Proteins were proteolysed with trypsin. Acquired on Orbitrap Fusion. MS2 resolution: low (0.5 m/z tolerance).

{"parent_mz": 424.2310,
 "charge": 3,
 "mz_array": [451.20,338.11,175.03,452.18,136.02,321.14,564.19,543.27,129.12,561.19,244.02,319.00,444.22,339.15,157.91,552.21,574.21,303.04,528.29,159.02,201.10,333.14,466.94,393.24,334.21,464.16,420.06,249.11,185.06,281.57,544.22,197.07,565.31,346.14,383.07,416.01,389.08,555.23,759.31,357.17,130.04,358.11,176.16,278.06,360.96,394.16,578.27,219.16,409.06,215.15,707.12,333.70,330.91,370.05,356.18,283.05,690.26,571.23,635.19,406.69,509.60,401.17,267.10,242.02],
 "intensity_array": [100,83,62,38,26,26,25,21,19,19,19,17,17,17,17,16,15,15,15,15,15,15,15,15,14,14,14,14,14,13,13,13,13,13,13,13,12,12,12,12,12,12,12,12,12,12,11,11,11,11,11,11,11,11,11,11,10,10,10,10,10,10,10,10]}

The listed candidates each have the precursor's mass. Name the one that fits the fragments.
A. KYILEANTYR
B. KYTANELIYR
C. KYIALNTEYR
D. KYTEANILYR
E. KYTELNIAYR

B fits best.

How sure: 0.99
Assignments: 451.20 [y_3], 338.11 [y_2], 175.03 [y_1], 452.18 [y_3 isotope], 136.02 [immonium Y], 321.14 [y_2-NH3], 564.19 [y_4], 393.24 [b_3], 464.16 [b_4], 197.07 [b_3^2+], 578.27 [b_5]